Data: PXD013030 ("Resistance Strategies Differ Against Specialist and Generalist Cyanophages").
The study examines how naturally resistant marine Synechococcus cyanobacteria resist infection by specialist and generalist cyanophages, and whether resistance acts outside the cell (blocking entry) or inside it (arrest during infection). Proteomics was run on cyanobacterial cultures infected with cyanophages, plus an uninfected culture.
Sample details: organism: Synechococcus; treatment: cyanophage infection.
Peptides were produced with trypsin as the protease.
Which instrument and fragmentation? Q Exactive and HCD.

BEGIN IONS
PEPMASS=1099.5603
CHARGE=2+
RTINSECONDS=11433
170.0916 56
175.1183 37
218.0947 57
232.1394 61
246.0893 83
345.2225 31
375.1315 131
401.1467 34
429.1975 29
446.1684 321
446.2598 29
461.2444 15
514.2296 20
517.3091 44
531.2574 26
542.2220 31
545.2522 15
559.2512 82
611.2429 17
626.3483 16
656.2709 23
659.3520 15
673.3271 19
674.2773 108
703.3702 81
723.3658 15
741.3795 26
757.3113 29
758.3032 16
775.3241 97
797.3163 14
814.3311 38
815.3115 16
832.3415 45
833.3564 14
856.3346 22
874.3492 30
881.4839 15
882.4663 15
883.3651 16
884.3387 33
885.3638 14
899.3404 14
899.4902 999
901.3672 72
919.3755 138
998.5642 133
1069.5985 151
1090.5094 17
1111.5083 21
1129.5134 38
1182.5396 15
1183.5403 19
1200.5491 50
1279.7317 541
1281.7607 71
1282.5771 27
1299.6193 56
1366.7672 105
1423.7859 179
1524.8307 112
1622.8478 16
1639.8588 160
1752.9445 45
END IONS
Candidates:
#1 [Carbamidomethyl]-GMEALDTGSPIAVPVGEATLGR	40%
#2 GM[Carbamidomethyl]EALDTGSPIAVPVGEATLGR	25%
The peaks do not settle the modification site.
Measured neutral mass: 2197.106 Da
Annotated peaks, assuming the first:
y1: 175.12
y2: 232.14
y3: 345.22
y5: 517.31
y7: 703.37
y9: 899.49
y10: 998.56
y11: 1069.60
y13: 1279.73
y14: 1366.77
y15: 1423.79
y16: 1524.83
y17: 1639.86
y18: 1752.94
b2: 246.09
b3: 375.13
b4: 446.17
b5: 559.25
b6: 674.28
b7: 775.32
b8: 832.34
b9: 919.38
b11: 1129.51
b12: 1200.55
b13: 1299.62
y9-H2O: 881.48
y9-NH3: 882.47
b6-H2O: 656.27
b7-H2O: 757.31
b8-H2O: 814.33
b9-H2O: 901.37
b11-H2O: 1111.51
b12-H2O: 1182.54
a2: 218.09
a5: 531.26
int(EALD): 429.20
b12-H2O M+1: 1183.54